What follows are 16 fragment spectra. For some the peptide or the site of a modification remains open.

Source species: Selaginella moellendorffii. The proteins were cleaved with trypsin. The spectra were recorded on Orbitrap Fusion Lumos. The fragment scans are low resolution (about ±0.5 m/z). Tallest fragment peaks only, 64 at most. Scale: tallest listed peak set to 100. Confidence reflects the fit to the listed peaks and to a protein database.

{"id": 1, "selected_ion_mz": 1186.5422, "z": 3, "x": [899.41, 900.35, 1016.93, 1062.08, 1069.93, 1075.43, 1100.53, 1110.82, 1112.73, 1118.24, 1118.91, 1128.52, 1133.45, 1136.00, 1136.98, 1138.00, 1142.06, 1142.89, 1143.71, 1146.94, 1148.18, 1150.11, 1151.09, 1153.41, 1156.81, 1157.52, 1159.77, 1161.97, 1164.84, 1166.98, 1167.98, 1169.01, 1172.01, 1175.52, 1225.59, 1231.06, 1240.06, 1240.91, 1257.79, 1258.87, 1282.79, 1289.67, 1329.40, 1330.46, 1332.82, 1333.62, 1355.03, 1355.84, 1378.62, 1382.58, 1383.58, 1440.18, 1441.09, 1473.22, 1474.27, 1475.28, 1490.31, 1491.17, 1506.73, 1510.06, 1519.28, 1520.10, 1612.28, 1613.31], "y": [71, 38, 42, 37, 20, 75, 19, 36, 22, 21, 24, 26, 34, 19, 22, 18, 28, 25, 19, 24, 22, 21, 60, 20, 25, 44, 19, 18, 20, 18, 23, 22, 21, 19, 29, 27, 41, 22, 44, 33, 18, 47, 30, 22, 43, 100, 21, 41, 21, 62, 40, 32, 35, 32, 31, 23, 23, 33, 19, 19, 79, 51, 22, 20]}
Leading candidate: GFEWGTDVSVENLHQ(+0.98)DFTHVFTSTFESPEGR at M+1
Reliability: 60%
Competing matches: GFEWGTDVSVEN(+0.98)LHQDFTHVFTSTFESPEGR at M+1 (prob. 15%); none of these (prob. 25%)
Identified fragments (best match):
m/z 1062.08: y18++
m/z 1075.43: y28+++
m/z 1118.91: y19++
m/z 1175.52: y20++
m/z 1240.06: y21++
m/z 1257.79: y11
m/z 1258.87: y11 13C
m/z 1289.67: y22++
m/z 1382.58: y24++
m/z 1440.18: y25++
m/z 1491.17: y26++
m/z 1506.73: b26++
m/z 1519.28: y27++
m/z 1612.28: y28++

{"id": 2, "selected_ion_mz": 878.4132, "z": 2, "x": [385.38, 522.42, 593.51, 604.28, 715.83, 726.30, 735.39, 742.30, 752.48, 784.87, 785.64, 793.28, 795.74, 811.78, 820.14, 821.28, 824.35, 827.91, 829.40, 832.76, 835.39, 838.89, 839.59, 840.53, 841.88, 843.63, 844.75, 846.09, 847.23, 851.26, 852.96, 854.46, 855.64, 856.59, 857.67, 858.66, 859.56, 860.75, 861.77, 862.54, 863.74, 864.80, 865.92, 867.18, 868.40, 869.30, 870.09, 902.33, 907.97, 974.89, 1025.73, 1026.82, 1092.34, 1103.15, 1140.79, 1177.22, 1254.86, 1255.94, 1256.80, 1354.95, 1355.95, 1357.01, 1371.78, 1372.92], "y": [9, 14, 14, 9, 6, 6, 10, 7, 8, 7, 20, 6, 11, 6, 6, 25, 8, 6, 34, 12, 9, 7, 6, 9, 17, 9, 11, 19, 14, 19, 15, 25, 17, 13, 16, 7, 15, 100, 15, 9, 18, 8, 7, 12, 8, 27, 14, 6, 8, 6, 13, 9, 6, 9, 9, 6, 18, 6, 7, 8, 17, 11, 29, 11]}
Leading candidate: NATLTN(+0.98)DTESDAHPIR
Reliability: 70%
Competing matches: N(+0.98)ATLTNDTESDAHPIR (prob. 20%); none of these (prob. 10%)
The peaks do not settle the modification site.
Identified fragments (best match):
m/z 385.38: y3
m/z 522.42: y4
m/z 593.51: y5
m/z 795.74: y7
m/z 1025.73: y9
m/z 1026.82: y9 13C
m/z 1140.79: y10
m/z 1371.78: b13
m/z 1372.92: b13 13C

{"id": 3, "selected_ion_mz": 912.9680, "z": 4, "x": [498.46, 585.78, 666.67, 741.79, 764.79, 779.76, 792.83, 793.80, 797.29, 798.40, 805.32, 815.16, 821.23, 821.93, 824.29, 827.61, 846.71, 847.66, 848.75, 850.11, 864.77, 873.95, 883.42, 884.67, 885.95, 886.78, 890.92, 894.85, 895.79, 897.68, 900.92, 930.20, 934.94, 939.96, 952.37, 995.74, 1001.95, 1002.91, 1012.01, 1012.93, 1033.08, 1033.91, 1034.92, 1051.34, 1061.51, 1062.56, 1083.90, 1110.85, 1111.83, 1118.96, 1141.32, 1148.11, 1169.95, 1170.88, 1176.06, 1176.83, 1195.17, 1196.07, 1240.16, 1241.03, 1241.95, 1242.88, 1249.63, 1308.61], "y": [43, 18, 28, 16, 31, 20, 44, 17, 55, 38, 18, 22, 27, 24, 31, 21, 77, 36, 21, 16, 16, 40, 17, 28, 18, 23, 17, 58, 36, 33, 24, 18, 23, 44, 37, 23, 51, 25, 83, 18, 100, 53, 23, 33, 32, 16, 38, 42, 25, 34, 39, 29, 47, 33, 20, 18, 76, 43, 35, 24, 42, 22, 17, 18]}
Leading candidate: DIIRPPSKDEFN(+0.98)DVYIVYELMDTDLHQIIR
Reliability: 55%
Competing matches: none of these (prob. 45%)
Identified fragments:
m/z 498.46: b4
m/z 666.67: y5
m/z 779.76: y6 or b7
m/z 824.29: y13++
m/z 894.85: y7
m/z 895.79: y7 13C
m/z 930.20: y15++
m/z 995.74: y8
m/z 1012.01: y16++
m/z 1061.51: y17++
m/z 1083.90: b18++ or b27+++
m/z 1110.85: y9
m/z 1111.83: y9 13C
m/z 1118.96: y18++
m/z 1141.32: y28+++
m/z 1241.95: y10
m/z 1242.88: y10 13C

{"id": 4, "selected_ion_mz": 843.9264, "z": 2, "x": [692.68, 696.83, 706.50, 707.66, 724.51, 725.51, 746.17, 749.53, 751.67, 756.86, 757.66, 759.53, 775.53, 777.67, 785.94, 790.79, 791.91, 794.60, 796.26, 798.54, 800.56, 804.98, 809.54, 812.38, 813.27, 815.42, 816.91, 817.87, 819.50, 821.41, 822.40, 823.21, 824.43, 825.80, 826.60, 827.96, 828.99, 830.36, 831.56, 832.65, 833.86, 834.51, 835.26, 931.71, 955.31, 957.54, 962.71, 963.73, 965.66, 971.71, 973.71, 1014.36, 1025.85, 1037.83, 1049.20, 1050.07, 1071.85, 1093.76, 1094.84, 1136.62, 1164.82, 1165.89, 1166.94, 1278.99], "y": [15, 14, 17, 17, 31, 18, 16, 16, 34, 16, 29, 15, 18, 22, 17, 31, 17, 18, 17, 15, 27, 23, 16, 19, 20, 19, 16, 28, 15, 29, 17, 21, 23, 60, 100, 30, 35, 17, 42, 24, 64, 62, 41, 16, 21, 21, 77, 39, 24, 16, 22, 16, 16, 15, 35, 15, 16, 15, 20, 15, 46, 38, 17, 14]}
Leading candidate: SPSHIAMPALGFGSGTR at M+1
Reliability: 95%
Monoisotopic mass: 1684.8355 Da
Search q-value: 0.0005
Organism: Selaginella moellendorffii
Identified fragments:
m/z 706.50: b7-H2O
m/z 724.51: b7
m/z 725.51: b7 13C
m/z 751.67: y15++
m/z 794.60: y8
m/z 821.41: b8
m/z 822.40: b8 13C
m/z 834.51: prec-H2O++
m/z 962.71: y10
m/z 963.73: y10 13C
m/z 1093.76: y11
m/z 1164.82: y12
m/z 1165.89: y12 13C

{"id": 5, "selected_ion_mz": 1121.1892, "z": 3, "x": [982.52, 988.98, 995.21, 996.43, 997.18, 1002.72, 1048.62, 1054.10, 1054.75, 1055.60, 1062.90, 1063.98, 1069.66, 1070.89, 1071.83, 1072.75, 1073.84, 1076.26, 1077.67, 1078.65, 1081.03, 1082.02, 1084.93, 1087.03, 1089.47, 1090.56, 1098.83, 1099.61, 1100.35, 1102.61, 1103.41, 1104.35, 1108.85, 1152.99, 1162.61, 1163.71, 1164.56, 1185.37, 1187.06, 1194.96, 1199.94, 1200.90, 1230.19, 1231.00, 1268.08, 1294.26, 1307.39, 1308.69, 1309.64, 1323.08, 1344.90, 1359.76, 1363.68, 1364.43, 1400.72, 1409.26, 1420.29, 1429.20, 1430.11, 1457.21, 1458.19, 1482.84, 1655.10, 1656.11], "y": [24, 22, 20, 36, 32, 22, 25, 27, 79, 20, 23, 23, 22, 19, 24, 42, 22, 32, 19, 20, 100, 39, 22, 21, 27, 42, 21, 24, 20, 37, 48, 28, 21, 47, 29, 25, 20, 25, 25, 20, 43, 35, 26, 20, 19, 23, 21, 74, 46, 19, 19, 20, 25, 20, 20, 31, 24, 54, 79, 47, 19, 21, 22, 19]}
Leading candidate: SDFREPLNIGSDEMVSMNEM(+15.99)AEIILGFGDK at M+1
Reliability: 10%
Competing matches: SDFREPLNIGSDEM(+15.99)VSMNEMAEIILGFGDK at M+1 (prob. 10%); SDFREPLNIGSDEMVSM(+15.99)NEMAEIILGFGDK at M+1 (prob. 5%); none of these (prob. 75%)
The peaks do not settle the modification site.
Identified fragments (best match):
m/z 1072.75: y19++ or b9

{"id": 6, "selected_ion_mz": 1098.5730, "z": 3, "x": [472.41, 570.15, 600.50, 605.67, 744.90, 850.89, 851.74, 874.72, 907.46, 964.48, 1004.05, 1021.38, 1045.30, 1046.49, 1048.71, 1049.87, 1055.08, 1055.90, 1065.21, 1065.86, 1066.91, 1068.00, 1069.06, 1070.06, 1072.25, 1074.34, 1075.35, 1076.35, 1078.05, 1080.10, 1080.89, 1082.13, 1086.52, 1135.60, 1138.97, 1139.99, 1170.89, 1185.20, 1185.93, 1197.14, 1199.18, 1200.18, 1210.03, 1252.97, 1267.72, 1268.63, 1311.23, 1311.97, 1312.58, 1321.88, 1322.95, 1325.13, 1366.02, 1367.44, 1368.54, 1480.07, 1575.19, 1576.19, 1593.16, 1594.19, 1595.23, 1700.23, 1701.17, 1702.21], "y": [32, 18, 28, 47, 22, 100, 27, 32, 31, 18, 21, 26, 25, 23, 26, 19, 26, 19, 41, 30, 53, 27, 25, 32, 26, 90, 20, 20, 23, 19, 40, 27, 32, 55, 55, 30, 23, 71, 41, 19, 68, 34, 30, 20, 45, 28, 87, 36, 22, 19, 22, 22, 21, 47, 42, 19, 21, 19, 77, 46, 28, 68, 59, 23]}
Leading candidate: EGVTTAISHGLWLNIPDYDAPTQ(+0.98)LVKPAER at M+1
Reliability: 75%
Competing matches: EGVTTAISHGLWLN(+0.98)IPDYDAPTQLVKPAER at M+1 (prob. 15%)
Organism: Selaginella moellendorffii
Identified fragments (best match):
m/z 472.41: y4
m/z 600.50: y5
m/z 605.67: y16+++
m/z 874.72: y23+++
m/z 1021.38: y18++
m/z 1048.71: b11-H2O
m/z 1049.87: b11-H2O 13C
m/z 1066.91: b11
m/z 1068.00: b11 13C
m/z 1170.89: y20++
m/z 1199.18: y21++
m/z 1252.97: b12
m/z 1267.72: y22++
m/z 1311.23: y23++
m/z 1366.02: b13
m/z 1480.07: b14
m/z 1593.16: b15
m/z 1594.19: b15 13C

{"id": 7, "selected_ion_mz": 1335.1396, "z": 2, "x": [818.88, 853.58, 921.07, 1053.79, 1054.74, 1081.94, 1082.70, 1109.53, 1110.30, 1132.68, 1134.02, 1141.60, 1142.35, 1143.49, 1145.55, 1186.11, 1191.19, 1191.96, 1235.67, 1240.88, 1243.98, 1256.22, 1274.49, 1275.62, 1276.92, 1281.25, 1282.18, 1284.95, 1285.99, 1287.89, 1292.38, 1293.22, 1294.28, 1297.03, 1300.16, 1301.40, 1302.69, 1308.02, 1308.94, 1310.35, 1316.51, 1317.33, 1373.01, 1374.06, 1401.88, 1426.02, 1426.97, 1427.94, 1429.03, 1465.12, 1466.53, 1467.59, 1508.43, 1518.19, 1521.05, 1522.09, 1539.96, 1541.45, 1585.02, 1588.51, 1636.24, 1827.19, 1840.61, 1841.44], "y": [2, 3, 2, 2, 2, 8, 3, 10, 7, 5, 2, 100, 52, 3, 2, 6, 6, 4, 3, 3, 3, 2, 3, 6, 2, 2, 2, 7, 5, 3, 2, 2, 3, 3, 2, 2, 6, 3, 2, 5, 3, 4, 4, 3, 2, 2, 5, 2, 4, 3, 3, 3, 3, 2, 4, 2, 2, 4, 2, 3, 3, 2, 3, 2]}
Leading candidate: unidentified

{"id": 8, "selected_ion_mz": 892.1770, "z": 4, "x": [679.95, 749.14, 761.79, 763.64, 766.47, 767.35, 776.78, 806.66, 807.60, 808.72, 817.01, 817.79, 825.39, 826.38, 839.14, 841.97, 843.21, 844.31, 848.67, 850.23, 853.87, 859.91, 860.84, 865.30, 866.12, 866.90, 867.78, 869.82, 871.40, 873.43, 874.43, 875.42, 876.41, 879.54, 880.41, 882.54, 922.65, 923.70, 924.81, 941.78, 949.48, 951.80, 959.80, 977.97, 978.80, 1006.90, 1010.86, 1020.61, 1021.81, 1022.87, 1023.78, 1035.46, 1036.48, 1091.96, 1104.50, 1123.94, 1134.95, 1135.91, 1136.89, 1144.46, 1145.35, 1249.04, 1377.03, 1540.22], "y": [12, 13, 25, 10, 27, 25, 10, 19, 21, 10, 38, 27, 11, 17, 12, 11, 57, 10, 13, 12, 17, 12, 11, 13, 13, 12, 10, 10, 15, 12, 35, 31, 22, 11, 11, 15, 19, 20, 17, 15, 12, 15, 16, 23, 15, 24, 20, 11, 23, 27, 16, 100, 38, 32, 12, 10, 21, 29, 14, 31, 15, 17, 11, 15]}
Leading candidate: no reliable match

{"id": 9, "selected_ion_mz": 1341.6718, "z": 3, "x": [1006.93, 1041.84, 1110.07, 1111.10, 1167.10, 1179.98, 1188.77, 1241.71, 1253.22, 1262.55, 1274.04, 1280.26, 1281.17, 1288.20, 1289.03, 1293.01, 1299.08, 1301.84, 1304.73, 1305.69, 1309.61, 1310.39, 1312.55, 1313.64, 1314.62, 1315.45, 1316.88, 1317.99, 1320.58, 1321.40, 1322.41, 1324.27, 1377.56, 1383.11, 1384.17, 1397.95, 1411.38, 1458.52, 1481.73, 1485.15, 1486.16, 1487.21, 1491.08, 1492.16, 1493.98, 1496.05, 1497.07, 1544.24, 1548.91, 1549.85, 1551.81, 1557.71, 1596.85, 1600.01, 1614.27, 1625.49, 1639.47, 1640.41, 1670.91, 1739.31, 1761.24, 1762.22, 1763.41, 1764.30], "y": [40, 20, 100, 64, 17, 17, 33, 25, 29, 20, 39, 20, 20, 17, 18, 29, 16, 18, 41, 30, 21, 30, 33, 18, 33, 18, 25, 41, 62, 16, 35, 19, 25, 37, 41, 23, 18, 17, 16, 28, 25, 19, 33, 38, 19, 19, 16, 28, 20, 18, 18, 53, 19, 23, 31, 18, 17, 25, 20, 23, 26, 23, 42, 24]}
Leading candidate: AVNNVNAIIGPALVGKDPTDQTGIDN(+0.98)FM(+15.99)VHELDGTQNK
Reliability: 25%
Competing matches: AVNNVNAIIGPALVGKDPTDQTGIDNFM(+15.99)VHELDGTQN(+0.98)K (prob. 15%); AVNNVNAIIGPALVGKDPTDQ(+0.98)TGIDNFM(+15.99)VHELDGTQNK (prob. 10%); AVNNVNAIIGPALVGKDPTDQTGIDNFM(+15.99)VHELDGTQ(+0.98)NK (prob. 10%); none of these (prob. 40%)
The peaks do not settle the modification site.
Identified fragments (best match):
m/z 1310.39: y23++
m/z 1317.99: y37+++
m/z 1492.16: b29++
m/z 1557.71: y29++
m/z 1614.27: y30++
m/z 1670.91: y31++
m/z 1739.31: b33++
m/z 1763.41: y33++

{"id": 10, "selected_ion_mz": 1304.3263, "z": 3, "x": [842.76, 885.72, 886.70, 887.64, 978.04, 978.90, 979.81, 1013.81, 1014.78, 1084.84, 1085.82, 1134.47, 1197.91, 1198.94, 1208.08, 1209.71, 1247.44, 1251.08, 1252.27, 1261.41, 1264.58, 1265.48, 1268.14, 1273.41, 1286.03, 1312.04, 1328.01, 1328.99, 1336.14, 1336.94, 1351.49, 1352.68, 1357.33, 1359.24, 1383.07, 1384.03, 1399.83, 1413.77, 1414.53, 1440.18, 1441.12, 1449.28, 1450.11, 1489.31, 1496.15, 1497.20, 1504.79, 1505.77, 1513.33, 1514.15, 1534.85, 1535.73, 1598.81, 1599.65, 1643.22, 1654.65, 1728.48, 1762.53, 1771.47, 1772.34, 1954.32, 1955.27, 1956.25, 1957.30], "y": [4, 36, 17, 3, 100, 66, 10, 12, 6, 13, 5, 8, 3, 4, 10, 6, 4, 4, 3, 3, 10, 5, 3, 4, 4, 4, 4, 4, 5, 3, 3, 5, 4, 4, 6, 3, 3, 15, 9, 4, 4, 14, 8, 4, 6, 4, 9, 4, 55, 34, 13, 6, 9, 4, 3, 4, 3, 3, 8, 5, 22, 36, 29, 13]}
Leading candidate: KTIEEAGIPHTYVSTN(+0.98)SFAGYFLANLAQPGQFSPPR at M+1
Reliability: 90%
Monoisotopic mass: 3908.9374 Da
Identified fragments:
m/z 842.76: b8
m/z 885.72: y8
m/z 886.70: y8 13C
m/z 1013.81: y9
m/z 1014.78: y9 13C
m/z 1084.84: y10 or y20++
m/z 1197.91: y11
m/z 1208.08: b22++ or b34-H2O+++
m/z 1264.58: b23++
m/z 1286.03: y24++
m/z 1312.04: y12
m/z 1357.33: b25++
m/z 1383.07: y13
m/z 1384.03: y13 13C
m/z 1413.77: b26++
m/z 1440.18: b13
m/z 1449.28: b27++
m/z 1496.15: y14
m/z 1497.20: y14 13C
m/z 1513.33: b28++
m/z 1534.85: y28++
m/z 1643.22: y15
m/z 1654.65: b31++

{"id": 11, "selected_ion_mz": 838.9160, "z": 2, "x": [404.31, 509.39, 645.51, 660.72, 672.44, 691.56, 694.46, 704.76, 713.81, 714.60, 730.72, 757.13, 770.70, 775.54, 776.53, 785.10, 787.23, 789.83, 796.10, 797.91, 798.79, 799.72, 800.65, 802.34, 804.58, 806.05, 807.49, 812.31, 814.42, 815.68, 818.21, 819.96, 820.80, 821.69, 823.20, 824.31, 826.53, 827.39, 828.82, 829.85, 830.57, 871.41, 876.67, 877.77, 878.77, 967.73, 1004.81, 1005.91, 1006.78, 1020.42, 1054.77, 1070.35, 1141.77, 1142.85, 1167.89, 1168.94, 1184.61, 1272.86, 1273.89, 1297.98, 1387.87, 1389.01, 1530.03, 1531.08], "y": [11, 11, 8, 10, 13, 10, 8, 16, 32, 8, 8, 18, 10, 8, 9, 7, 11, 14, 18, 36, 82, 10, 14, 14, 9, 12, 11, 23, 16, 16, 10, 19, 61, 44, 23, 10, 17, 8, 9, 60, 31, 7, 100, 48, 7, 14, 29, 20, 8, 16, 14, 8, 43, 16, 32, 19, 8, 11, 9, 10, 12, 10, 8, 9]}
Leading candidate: YSEEYKPYLVDAAK at M+1
Reliability: 99%
Monoisotopic mass: 1674.8141 Da
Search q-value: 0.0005
Identified fragments:
m/z 404.31: y4
m/z 509.39: b4
m/z 672.44: b5
m/z 694.46: b11++
m/z 713.81: y12++
m/z 800.65: b6
m/z 829.85: prec-H2O++
m/z 876.67: y8
m/z 877.77: y8 13C
m/z 1004.81: y9
m/z 1005.91: y9 13C
m/z 1167.89: y10
m/z 1168.94: y10 13C
m/z 1272.86: b10
m/z 1273.89: b10 13C
m/z 1387.87: b11
m/z 1389.01: b11 13C
m/z 1530.03: b13
m/z 1531.08: b13 13C

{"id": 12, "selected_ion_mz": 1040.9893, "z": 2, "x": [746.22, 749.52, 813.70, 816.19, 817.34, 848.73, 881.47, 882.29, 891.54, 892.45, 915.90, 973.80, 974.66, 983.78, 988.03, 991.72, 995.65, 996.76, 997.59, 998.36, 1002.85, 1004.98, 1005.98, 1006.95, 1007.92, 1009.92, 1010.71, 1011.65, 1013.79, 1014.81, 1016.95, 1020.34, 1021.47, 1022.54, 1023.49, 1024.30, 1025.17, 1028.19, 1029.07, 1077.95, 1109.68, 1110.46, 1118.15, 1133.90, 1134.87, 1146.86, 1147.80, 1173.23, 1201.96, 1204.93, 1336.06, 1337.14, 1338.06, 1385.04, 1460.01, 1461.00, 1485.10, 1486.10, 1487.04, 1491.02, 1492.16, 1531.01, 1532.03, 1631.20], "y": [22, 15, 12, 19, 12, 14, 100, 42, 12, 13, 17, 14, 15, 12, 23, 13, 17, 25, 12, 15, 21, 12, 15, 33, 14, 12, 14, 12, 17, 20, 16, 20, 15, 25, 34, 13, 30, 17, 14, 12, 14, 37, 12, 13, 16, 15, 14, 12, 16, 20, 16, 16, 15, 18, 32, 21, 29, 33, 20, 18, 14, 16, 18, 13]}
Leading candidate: SMLSSDPSAAVGEVGLDMGTR at M+1
Reliability: 45%
Competing matches: none of these (prob. 55%)
Identified fragments:
m/z 749.52: y7
m/z 1460.01: y15
m/z 1461.00: y15 13C

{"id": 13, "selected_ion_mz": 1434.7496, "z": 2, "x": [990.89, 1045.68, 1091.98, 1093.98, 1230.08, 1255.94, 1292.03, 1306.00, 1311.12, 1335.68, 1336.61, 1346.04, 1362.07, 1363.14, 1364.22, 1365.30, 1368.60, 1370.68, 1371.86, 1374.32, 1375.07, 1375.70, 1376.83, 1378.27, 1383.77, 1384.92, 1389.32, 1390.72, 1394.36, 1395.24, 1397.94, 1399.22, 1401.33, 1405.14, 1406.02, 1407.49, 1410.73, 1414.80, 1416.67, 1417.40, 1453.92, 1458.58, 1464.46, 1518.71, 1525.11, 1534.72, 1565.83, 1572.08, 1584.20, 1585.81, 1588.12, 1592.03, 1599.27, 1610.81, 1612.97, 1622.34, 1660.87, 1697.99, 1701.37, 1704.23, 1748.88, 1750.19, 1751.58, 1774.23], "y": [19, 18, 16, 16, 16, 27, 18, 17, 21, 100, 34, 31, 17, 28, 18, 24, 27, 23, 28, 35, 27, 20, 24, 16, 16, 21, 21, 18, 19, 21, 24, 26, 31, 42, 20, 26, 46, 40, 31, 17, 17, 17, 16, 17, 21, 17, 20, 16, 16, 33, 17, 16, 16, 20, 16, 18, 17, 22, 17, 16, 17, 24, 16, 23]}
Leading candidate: DAVEFVESVTSGNVAATVTPQHLLLNR at M+1
Reliability: 45%
Competing matches: TRSATRLQVSPLVIDLDEQGGNEAAAR at M+1 (prob. 5%); none of these (prob. 50%)
Different peptides fit this precursor.
Identified fragments (best match):
m/z 1335.68: b13
m/z 1336.61: b13 13C
m/z 1376.83: y26++
m/z 1416.67: b14-H2O

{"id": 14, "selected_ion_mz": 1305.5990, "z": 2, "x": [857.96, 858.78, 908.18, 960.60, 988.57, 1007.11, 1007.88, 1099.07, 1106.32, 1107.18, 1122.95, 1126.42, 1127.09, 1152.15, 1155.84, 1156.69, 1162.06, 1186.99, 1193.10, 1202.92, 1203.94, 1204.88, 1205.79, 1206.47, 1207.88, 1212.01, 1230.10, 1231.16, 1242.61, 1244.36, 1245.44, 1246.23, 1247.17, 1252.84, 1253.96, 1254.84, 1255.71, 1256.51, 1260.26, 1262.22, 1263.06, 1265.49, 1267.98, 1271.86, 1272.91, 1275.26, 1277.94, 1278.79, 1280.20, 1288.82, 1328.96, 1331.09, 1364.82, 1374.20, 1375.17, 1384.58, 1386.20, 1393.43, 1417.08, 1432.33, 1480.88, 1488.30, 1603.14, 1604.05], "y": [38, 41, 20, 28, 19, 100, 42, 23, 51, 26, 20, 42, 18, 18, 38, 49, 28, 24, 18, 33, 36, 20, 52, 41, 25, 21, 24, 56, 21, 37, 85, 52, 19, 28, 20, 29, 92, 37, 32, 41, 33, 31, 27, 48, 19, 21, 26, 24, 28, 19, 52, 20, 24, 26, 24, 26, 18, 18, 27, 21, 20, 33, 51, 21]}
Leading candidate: NFM(+15.99)EGIDAIDNGINQYDVDQPPK at M+1
Reliability: 40%
Competing matches: none of these (prob. 60%)
Identified fragments:
m/z 858.78: y15++
m/z 1122.95: b10
m/z 1203.94: y10
m/z 1204.88: y10 13C
m/z 1603.14: y14
m/z 1604.05: y14 13C

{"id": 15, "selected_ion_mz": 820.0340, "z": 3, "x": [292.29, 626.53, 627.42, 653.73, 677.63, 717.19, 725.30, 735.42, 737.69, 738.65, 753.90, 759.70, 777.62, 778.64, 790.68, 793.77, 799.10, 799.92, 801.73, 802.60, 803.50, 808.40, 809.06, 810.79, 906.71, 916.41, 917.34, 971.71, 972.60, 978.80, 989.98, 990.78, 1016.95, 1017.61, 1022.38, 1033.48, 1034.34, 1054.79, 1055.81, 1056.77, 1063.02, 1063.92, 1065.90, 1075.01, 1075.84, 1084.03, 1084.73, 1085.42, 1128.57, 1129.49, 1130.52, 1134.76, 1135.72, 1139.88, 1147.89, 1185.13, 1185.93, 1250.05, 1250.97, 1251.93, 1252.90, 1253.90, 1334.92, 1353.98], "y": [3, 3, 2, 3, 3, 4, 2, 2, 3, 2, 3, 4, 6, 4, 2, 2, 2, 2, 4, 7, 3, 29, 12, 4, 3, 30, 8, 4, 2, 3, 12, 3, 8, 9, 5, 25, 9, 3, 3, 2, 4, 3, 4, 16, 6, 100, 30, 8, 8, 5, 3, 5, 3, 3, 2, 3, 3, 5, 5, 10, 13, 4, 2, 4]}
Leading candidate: YQTSFPVYHSLYDDYN(+0.98)WMK
Reliability: 25%
Competing matches: none of these (prob. 75%)
Identified fragments:
m/z 292.29: b2
m/z 725.30: y5-NH3
m/z 916.41: y14++
m/z 989.98: y15++
m/z 1033.48: y16++
m/z 1075.01: y17-H2O++
m/z 1084.03: y17++

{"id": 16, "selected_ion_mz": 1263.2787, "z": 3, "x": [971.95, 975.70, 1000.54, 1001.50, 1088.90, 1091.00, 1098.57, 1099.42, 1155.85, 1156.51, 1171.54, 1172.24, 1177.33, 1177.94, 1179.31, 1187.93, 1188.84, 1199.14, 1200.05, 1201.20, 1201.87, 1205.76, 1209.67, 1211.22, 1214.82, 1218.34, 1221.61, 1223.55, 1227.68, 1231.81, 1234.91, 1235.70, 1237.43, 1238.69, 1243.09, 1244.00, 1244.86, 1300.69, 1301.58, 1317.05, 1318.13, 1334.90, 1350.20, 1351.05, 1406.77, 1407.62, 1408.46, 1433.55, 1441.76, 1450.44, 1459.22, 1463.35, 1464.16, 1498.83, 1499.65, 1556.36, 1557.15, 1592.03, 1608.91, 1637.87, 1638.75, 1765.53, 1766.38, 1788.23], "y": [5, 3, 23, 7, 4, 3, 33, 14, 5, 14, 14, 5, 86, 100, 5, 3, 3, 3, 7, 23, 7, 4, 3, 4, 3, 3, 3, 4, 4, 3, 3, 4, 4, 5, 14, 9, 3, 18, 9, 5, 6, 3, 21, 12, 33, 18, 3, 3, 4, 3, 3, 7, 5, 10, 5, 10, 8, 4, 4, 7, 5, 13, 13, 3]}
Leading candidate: DAAPGTYDAIIVDSSDPVGPAQQ(+0.98)LFEKPFFESM(+15.99)VK at M+1
Reliability: 30%
Competing matches: DAAPGTYDAIIVDSSDPVGPAQ(+0.98)QLFEKPFFESM(+15.99)VK at M+1 (prob. 25%); none of these (prob. 45%)
Identified fragments (best match):
m/z 1000.54: y8 or y17++
m/z 1098.57: y19++
m/z 1156.51: y20++
m/z 1177.33: y32+++
m/z 1201.20: y33+++
m/z 1243.09: y22++
m/z 1300.69: y23++
m/z 1350.20: y24++
m/z 1406.77: y25++
m/z 1463.35: y26++
m/z 1498.83: y27++
m/z 1556.36: y28++
m/z 1637.87: y29++
m/z 1765.53: y32++